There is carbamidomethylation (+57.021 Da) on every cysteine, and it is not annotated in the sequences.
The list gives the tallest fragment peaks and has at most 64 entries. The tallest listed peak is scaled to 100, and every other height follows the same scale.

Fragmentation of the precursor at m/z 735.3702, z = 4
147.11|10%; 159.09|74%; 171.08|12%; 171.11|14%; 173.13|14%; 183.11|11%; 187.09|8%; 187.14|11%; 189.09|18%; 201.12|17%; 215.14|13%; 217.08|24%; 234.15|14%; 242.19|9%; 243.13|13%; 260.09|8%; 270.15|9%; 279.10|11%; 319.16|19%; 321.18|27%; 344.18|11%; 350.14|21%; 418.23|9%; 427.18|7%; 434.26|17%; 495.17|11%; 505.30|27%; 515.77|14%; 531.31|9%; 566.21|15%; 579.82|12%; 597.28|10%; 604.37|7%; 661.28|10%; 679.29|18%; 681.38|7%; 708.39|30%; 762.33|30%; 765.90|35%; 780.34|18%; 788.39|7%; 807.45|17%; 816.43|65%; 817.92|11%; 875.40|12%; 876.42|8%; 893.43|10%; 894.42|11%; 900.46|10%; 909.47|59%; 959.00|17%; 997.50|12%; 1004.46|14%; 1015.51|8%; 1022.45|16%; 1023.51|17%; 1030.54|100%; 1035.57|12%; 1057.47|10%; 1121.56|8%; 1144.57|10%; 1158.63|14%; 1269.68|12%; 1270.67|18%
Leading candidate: TDYDALTLEVWTDGSLKPEEAVALSSK [very high, 99%]
PTMs: none; Elemental formula: C130H204N30O47; Calculated monoisotopic mass: 2937.4495 Da; Bonds covered: 19 of 26; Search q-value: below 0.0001; Species: Bdellovibrio bacteriovorus; Observed mass: 2937.452 Da
Annotation:
147.11|10% (y1); 159.09|74% (imm(W)); 171.08|12% (?); 171.11|14% (int(AV)); 173.13|14% (int(SL-CO)); 183.11|11% (int(SL-H2O)); 187.09|8% (?); 187.14|11% (int(LT-CO)); 189.09|18% (a2); 201.12|17% (int(SL)); 215.14|13% (int(LT)); 217.08|24% (b2); 234.15|14% (y2); 242.19|9% (int(LK)); 243.13|13% (int(LE)); 260.09|8% (int(DGS)); 270.15|9% (?); 279.10|11% (int(DY)); 319.16|19% (?); 321.18|27% (y3); 344.18|11% (int(TLE)); 350.14|21% (int(YDA)); 418.23|9% (?); 427.18|7% (int(PEEA)); 434.26|17% (y4); 495.17|11% (b4); 505.30|27% (y5); 515.77|14% (y10²⁺); 531.31|9% (?); 566.21|15% (b5); 579.82|12% (y11²⁺); 597.28|10% (int(PEEAVA)); 604.37|7% (y6); 661.28|10% (b6-H2O); 679.29|18% (b6); 681.38|7% (?); 708.39|30% (y14²⁺); 762.33|30% (b7-H2O); 765.90|35% (y15²⁺); 780.34|18% (b7); 788.39|7% (?); 807.45|17% (?); 816.43|65% (y16²⁺); 817.92|11% (?); 875.40|12% (b8-H2O); 876.42|8% (?); 893.43|10% (b8); 894.42|11% (?); 900.46|10% (y17-H2O²⁺); 909.47|59% (y17²⁺); 959.00|17% (y18²⁺); 997.50|12% (?); 1004.46|14% (b9-H2O); 1015.51|8% (?); 1022.45|16% (?); 1023.51|17% (y19²⁺); 1030.54|100% (y10); 1035.57|12% (?); 1057.47|10% (?); 1121.56|8% (?); 1144.57|10% (?); 1158.63|14% (y11); 1269.68|12% (?); 1270.67|18% (?)

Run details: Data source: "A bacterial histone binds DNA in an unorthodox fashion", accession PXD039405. Recorded for this sample: organism: Bdellovibrio bacteriovorus; material: cells; extract: whole cell extract; method: Q Exactive, HCD, 120 min gradient. enzyme=trypsin. Fragmentation method: HCD.